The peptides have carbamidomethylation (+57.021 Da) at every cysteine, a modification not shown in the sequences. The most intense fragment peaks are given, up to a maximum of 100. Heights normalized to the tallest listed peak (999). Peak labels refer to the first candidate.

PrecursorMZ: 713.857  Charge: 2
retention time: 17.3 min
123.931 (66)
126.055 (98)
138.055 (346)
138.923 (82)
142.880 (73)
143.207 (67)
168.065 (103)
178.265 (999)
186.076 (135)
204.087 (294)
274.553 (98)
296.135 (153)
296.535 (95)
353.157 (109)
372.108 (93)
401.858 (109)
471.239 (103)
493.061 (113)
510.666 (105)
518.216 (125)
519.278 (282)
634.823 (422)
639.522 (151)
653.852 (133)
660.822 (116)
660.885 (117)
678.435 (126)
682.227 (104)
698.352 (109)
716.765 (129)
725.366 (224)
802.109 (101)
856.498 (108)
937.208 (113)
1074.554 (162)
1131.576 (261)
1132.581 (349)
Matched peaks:
519.278	y5
1074.554	y10
1131.576	y11
634.823	y12^2
296.135	b3
353.157	b4
1132.581	y11 isotope
Potential peptides:
1. SAHGYIAAHPSSTK - good, 90%
Formula: C62H95N19O20
Intensity explained: 27%
Source protein: Serine/threonine-protein kinase PAK 3 (PAK3, A0A2I3LTI6)
Order not shown by the fragments: S1-A2, Y5-H9, P10-K14

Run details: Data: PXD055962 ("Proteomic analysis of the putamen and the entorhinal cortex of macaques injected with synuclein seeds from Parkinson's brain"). Sample details: organism: Papio (baboon). Protein cleavage by trypsin. Acquired on Orbitrap Fusion Lumos with HCD.